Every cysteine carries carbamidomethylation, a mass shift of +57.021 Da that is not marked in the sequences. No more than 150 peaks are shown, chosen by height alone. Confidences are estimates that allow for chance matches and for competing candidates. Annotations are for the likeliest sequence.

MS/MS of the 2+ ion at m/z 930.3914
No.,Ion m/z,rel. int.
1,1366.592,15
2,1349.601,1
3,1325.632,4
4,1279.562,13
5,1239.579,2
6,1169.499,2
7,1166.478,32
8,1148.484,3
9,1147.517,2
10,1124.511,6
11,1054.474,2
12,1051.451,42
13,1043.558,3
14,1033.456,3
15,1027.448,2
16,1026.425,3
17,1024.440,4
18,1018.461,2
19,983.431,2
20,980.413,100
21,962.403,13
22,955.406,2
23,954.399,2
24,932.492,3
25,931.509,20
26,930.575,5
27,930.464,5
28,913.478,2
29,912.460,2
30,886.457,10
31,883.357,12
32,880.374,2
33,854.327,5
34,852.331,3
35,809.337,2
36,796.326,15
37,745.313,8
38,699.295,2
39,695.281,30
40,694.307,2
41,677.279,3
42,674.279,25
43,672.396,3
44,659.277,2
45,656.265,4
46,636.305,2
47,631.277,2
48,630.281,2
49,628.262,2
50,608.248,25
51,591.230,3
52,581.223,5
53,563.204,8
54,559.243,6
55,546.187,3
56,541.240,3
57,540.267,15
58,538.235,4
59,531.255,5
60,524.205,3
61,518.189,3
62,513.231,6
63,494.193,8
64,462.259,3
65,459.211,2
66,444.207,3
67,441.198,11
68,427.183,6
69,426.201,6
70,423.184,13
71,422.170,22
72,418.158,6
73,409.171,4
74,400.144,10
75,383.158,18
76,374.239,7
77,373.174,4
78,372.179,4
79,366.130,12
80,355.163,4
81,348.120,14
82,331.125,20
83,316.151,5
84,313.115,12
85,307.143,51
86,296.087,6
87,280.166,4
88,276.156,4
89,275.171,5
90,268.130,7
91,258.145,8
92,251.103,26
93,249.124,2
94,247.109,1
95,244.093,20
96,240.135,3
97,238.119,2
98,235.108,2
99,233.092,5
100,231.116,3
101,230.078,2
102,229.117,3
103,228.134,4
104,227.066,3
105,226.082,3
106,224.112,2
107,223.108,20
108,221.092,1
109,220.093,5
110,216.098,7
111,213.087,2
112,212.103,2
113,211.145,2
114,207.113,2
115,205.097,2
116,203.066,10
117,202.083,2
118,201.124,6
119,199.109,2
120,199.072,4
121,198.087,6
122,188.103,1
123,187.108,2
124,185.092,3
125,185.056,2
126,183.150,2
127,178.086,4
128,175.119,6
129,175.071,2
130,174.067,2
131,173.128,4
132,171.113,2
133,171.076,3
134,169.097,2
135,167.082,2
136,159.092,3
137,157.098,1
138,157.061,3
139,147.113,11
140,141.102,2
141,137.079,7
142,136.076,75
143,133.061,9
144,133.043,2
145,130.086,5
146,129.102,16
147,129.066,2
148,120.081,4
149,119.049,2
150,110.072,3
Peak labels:
* 147.113 = y1 +K
* 307.143 = y2 +C
* 422.170 = y3 +D
* 608.248 = y4 +W
* 695.281 = y5 +S
* 796.326 = y6 +T
* 883.357 = y7 +S
* 980.413 = y8 +P
* 1051.451 = y9 +A
* 1166.478 = y10 +D
* 1279.562 = y11 +L
* 1366.592 = y12 +S
* 251.103 = b2 +YS
* 366.130 = b3 +D
* 494.193 = b4 +Q
* 581.223 = b5 +S
* 694.307 = b6 +L
* 809.337 = b7 +D
* 880.374 = b8 +A
* 129.102 = y1-H2O
* 130.086 = y1-NH3
* 962.403 = y8-H2O
* 631.277 = y11-H2O^2+
* 233.092 = b2-H2O
* 348.120 = b3-H2O
* 563.204 = b5-H2O
* 677.279 = b6-NH3
* 1148.484 = b11-NH3
* 223.108 = a2
* 141.102 = int AP-CO
* 157.098 = int PS-CO
* 167.082 = int PS-H2O
* 169.097 = int AP
* 173.128 = int SL-CO
* 175.071 = int SD-CO
* 185.056 = int SD-H2O
* 185.092 = int PS
* 188.103 = int QS-CO
* 198.087 = int QS-H2O
* 201.124 = int SL
* 203.066 = int SD
* 216.098 = int QS
* 229.117 = int LD
* 244.093 = int DQ
* 313.115 = int SDQ-H2O
* 316.151 = int SLD
* 331.125 = int SDQ
* 373.174 = int PSTS
* 418.158 = int SDQS
* 444.207 = int DQSL
* 674.279 = int PSTSWD
* 133.043 = Imm-C(cam)
* 136.076 = Imm-Y
* 159.092 = Imm-W
* 137.079 = Imm-Y isotope
* 224.112 = a2 isotope
ID: YSDQSLDAPSTSWDCK
Estimated confidence: 99%
Runners-up: nothing close
PTMs: only the fixed ones
Intensity explained: 66%
Bond coverage: 14 of 15
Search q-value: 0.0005
Order not fixed by the main ion series: Y1-S2

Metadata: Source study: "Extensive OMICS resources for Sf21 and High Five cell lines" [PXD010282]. Species in the dataset: Spodoptera frugiperda and Trichoplusia ni. Sample details: strain: Sf21; material: cells; extract: tryptic peptides, high pH reversed-phase prefractionated; method: MaxQuant Andromeda peak list, HCD FTMS. Proteolysis: trypsin. Charge deconvolution was applied to those fragments whose charge was readable.